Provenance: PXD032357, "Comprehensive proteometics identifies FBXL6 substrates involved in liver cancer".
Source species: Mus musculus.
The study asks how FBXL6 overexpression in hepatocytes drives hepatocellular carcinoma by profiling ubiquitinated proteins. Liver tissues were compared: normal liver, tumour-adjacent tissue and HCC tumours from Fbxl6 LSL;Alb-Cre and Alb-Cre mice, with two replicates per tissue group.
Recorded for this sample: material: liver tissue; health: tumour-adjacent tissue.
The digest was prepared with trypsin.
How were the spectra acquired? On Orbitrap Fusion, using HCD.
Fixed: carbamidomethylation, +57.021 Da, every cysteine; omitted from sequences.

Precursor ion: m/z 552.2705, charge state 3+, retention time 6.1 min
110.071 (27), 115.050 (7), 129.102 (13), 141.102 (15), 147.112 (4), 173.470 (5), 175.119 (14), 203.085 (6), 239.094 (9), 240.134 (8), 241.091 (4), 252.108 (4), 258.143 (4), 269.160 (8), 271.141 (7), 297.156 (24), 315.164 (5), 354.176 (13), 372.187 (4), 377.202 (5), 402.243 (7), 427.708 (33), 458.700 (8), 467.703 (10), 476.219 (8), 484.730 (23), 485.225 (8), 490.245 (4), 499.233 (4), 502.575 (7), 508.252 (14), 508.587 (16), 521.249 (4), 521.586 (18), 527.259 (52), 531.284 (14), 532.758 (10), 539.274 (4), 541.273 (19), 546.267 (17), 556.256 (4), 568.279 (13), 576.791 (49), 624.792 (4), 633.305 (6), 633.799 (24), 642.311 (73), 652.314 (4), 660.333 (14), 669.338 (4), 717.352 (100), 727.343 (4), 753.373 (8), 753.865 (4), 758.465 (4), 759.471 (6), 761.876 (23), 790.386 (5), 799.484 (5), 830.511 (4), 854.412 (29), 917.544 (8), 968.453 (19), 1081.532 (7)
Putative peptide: EK(gg)MALNHGEEQVR
How sure: 0.99
Mods: a diglycine remnant of ubiquitin on K2
Theoretical neutral mass: 1653.7893 Da
Mass error: +0.2 ppm
Intensity explained: 61%
Bonds covered: 10 of 12
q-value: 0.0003
Organism: Mus musculus
Neutral mass: 1653.790 Da
Order not fixed by the main ion series: E1-K2, Q11-V12
Marked peaks: 175.119 is y1, 402.243 is y3, 531.284 is y4, 660.333 is y5, 717.352 is y6, 854.412 is y7, 427.708 is y7++, 968.453 is y8, 484.730 is y8++, 1081.532 is y9, 541.273 is y9++, 576.791 is y10++, 642.311 is y11++, 372.187 is b2, 476.219 is y8-NH3++, 532.758 is y9-NH3++, 568.279 is y10-NH3++, 633.305 is y11-H2O++, 633.799 is y11-NH3++, 354.176 is b2-H2O, 556.256 is b4-H2O, 669.338 is b5-H2O, 546.267 is precursor-H2O+++, 203.085 is int(MA), 252.108 is int(NH), 110.071 is H immonium